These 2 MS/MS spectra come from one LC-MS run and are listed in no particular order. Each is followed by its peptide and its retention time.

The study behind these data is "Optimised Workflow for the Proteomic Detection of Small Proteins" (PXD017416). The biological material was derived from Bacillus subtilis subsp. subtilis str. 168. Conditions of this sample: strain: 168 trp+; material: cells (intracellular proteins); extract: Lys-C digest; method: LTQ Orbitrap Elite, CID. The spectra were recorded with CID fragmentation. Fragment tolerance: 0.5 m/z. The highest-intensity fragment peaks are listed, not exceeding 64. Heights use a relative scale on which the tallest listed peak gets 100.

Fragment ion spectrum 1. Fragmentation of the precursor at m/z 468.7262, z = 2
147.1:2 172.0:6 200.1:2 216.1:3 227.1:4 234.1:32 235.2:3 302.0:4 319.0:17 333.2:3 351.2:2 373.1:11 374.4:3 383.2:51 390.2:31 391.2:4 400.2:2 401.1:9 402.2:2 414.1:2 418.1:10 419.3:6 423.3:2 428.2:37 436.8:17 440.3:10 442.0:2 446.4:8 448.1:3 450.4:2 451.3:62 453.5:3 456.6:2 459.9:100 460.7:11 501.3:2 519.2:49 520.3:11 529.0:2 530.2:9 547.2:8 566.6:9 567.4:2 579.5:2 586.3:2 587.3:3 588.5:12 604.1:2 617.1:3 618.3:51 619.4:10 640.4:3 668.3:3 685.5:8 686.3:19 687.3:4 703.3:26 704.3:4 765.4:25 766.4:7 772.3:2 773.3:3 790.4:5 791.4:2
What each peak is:
- 147.1: y1
- 234.1: y2
- 333.2: y3
- 390.2: y4
- 519.2: y5
- 618.3: y6
- 765.4: y7
- 383.2: y7(2+)
- 440.3: y8(2+)
- 172.0: b2
- 319.0: b3
- 418.1: b4
- 547.2: b5
- 703.3: b7
- 790.4: b8
- 216.1: y2-H2O
- 373.1: y4-NH3
- 302.0: b3-NH3
- 400.2: b4-H2O
- 401.1: b4-NH3
- 530.2: b5-NH3
- 587.3: b6-NH3
- 686.3: b7-NH3
- 772.3: b8-H2O
- 773.3: b8-NH3
- 459.9: p-H2O(2+)
- 391.2: y4 isotope
- 402.2: b4-NH3 isotope
- 520.3: y5 isotope
- 619.4: y6 isotope
- 687.3: b7-NH3 isotope
- 704.3: b7 isotope
- 766.4: y7 isotope
- 791.4: b8 isotope
Sequences that fit:
1. GNM(+15.99)VEGVSK: confident, 99%
Elution time: 10.1 minutes

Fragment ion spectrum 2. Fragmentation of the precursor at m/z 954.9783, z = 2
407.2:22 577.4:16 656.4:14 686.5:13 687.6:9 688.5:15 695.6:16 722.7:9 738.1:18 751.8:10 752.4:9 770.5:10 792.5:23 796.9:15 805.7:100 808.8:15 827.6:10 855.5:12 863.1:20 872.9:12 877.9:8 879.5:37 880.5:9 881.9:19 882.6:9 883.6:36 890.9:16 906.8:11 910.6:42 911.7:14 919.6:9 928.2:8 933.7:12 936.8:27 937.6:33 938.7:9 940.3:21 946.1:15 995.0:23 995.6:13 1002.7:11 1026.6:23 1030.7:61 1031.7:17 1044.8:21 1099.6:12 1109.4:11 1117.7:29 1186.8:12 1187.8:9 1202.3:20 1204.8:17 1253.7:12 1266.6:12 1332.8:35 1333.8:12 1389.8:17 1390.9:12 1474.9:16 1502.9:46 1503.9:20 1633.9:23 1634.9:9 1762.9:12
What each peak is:
- 407.2: y3
- 577.4: y5
- 792.5: y7
- 879.5: y8
- 1026.6: y9
- 1253.7: y11
- 805.7: y14(2+)
- 863.1: y15(2+)
- 906.8: y16(2+)
- 656.4: b6
- 770.5: b7
- 883.6: b8
- 1030.7: b9
- 1117.7: b10
- 1204.8: b11
- 1332.8: b12
- 1389.8: b13
- 695.6: b13(2+)
- 1502.9: b14
- 1633.9: b15
- 1762.9: b16
- 688.5: y6-NH3
- 752.4: b7-H2O
- 1099.6: b10-H2O
- 1186.8: b11-H2O
- 855.5: a8
- 1002.7: a9
- 1474.9: a14
- 946.1: p-H2O(2+)
- 880.5: y8 isotope
- 1031.7: b9 isotope
- 1187.8: b11-H2O isotope
- 1333.8: b12 isotope
- 1390.9: b13 isotope
- 1503.9: b14 isotope
- 1634.9: b15 isotope
Sequences that fit:
1. PSDTVRNLFSSQGIMEK: confident, 99%
Elution time: 36.6 minutes